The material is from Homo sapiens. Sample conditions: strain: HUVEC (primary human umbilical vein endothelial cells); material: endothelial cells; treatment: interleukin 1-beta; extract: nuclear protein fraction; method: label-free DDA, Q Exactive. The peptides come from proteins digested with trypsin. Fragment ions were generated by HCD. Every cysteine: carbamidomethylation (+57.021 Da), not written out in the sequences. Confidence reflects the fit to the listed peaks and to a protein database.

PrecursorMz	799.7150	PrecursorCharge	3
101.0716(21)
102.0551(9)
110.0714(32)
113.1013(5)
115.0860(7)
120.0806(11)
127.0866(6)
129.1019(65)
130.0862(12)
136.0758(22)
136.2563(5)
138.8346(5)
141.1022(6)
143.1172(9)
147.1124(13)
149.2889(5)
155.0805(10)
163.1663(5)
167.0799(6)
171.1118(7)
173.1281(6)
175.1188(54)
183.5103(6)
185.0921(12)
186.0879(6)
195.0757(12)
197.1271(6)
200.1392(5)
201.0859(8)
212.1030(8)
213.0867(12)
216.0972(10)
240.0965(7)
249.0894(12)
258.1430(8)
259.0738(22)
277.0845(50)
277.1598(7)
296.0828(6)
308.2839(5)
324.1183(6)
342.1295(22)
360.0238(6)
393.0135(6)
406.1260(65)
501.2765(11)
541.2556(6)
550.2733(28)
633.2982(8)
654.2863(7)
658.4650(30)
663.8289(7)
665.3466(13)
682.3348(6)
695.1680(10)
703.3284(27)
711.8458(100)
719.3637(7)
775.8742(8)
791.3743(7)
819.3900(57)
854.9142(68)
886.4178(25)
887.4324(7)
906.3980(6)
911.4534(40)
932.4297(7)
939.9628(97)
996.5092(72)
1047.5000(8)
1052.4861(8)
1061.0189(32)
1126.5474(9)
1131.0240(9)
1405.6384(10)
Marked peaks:
101.0716: Q immonium
102.0551: E immonium
143.1172: internal LG-CO
171.1118: internal LG
175.1188: y1
213.0867: b2-CH4SO
216.0972: internal SQ
249.0894: a2
259.0738: b2-H2O
277.0845: b2
342.1295: b3-CH4SO
406.1260: b3
501.2765: y4
550.2733: y9++
703.3284: y12-NH3++
711.8458: y12++
775.8742: y13++
819.3900: y14++
854.9142: y15++
886.4178: y7
911.4534: y16++
939.9628: y17++
996.5092: y18++
1052.4861: b19-H2O++
1061.0189: y19++
Peptide candidates:
- M[Oxidation]EELGLASQPPEGRPCQPQTR - near certain, 99%
Formula: C98H161N31O35S2 | Precursor error: +0.8 ppm | Intensity explained: 64% | Source protein: Retinoic acid-induced protein 1 (RAI1, Q7Z5J4) | Protein positions: 1501-1521 | Protein's organism: Homo sapiens | Order not fixed by the main ion series: M1-E2, P10-E12, G13-R14, P15-Q17, P18-T20